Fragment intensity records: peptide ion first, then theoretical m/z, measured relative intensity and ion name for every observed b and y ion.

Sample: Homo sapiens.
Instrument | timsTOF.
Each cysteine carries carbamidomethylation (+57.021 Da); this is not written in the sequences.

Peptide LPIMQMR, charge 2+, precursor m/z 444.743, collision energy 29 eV
* 211.144:464 b(2)
* 434.218:336 y(3)
* 565.258:999 y(4)
* 678.343:484 y(5)
* 775.395:382 y(6)

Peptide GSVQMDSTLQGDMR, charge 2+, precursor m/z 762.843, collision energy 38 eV
* 306.159:196 y(2)
* 372.188:315 b(4)
* 421.186:232 y(3)
* 478.208:958 y(4)
* 503.228:321 b(5)
* 606.266:999 y(5)
* 618.255:291 b(6)
* 719.350:547 y(6)
* 820.398:274 y(7)
* 907.430:387 y(8)
* 1022.457:422 y(9)
* 1047.478:470 b(10)
* 1153.498:309 y(10)
* 1281.556:232 y(11)

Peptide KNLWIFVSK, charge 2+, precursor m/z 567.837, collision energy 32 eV
* 234.145:999 y(2)
* 356.229:801 b(3)
* 480.282:791 y(4)
* 593.366:635 y(5)
* 655.393:624 b(5)
* 779.445:572 y(6)
* 802.461:603 b(6)
* 892.529:583 y(7)
* 901.529:406 b(7)
* 1006.572:354 y(8)

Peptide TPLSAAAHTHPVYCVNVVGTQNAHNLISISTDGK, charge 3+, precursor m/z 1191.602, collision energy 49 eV
* 707.357:223 y(7)
* 799.910:839 y(15) 2+
* 850.442:521 b(9)
* 987.501:850 b(10)
* 1047.568:786 y(10)
* 1114.060:999 y(21) 2+
* 1184.627:500 y(11)
* 1362.182:680 y(25) 2+
* 1433.724:563 b(27) 2+

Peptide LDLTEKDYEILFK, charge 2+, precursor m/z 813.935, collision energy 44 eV
* 294.181:920 y(2)
* 342.202:702 b(3)
* 407.265:880 y(3)
* 443.250:633 b(4)
* 520.349:999 y(4)
* 572.293:732 b(5)
* 649.392:663 y(5)
* 700.388:772 b(6)
* 812.455:554 y(6)
* 815.415:811 b(7)
* 927.482:989 y(7)
* 978.478:435 b(8)
* 1055.577:475 y(8)
* 1107.521:880 b(9)
* 1184.620:435 y(9)
* 1220.604:465 b(10)
* 1285.667:841 y(10)
* 1333.689:594 b(11)
* 1398.751:109 y(11)
* 1513.778:376 y(12)

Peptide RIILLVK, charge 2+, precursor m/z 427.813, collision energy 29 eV
* 246.181:142 y(2)
* 270.192:66 b(2)
* 359.265:40 y(3)
* 383.277:237 b(3)
* 496.361:999 b(4)
* 585.433:62 y(5)
* 609.445:965 b(5)
* 698.517:54 y(6)
* 708.513:208 b(6)

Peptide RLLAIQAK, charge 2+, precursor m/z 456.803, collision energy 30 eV
* 218.150:449 y(2)
* 383.277:307 b(3)
* 454.314:733 b(4)
* 567.398:999 b(5)
* 695.456:639 b(6)
* 756.498:59 y(7)
* 766.493:414 b(7)

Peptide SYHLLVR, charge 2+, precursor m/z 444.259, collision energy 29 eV
* 387.271:299 y(3)
* 388.162:94 b(3)
* 500.355:999 y(4)
* 501.246:79 b(4)
* 614.330:64 b(5)
* 637.414:476 y(5)
* 800.478:44 y(6)

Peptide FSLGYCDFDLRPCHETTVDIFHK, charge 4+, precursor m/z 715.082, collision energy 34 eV
* 235.108:573 b(2)
* 284.172:461 y(2)
* 544.324:479 y(4)
* 613.812:727 y(10) 2+
* 659.351:579 y(5)
* 758.420:325 y(6)
* 859.467:349 y(7)
* 876.946:343 y(14) 2+
* 960.515:142 y(8)
* 1007.994:53 y(16) 2+
* 1065.507:999 y(17) 2+
* 1089.557:160 y(9)
* 1145.523:378 y(18) 2+
* 1214.041:230 b(20) 2+

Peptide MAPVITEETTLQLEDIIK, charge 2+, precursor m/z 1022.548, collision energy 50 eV
* 260.197:109 y(2)
* 300.138:273 b(3)
* 399.206:328 b(4)
* 488.308:512 y(4)
* 512.290:999 b(5)
* 613.338:412 b(6)
* 617.350:467 y(5)
* 730.435:418 y(6)
* 742.380:209 b(7)
* 858.493:283 y(7)
* 871.423:194 b(8)
* 971.577:467 y(8)
* 1072.625:164 y(9)
* 1073.518:154 b(10)
* 1173.672:259 y(10)
* 1302.715:527 y(11)
* 1314.661:263 b(12)
* 1532.805:114 y(13)
* 1645.889:278 y(14)

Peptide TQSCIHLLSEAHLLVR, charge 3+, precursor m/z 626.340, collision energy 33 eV
* 274.187:600 y(2)
* 317.146:159 b(3)
* 319.211:447 y(5) 2+
* 387.271:441 y(3)
* 420.705:705 b(7) 2+
* 462.767:705 y(8) 2+
* 477.176:392 b(4)
* 500.355:693 y(4)
* 519.309:392 y(9) 2+
* 637.414:300 y(5)
* 644.380:521 y(11) 2+
* 689.333:864 b(12) 2+
* 700.922:999 y(12) 2+
* 708.452:374 y(6)
* 727.319:607 b(6)
* 780.938:527 y(13) 2+
* 802.417:484 b(14) 2+
* 824.454:502 y(14) 2+
* 837.494:374 y(7)
* 888.483:441 y(15) 2+
* 924.526:588 y(8)
* 953.487:533 b(8)
* 1037.610:380 y(9)
* 1150.694:331 y(10)

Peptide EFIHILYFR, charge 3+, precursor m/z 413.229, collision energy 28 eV
* 322.187:579 y(2)
* 424.742:999 y(6) 2+
* 485.251:924 y(3)
* 598.335:488 y(4)
* 711.419:579 y(5)
* 848.478:654 y(6)
* 961.562:473 y(7)

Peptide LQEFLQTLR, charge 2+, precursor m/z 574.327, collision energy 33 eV
* 242.150:856 b(2)
* 371.193:948 b(3)
* 389.251:785 y(3)
* 517.309:999 y(4)
* 630.393:724 y(5)
* 777.462:734 y(6)
* 906.504:398 y(7)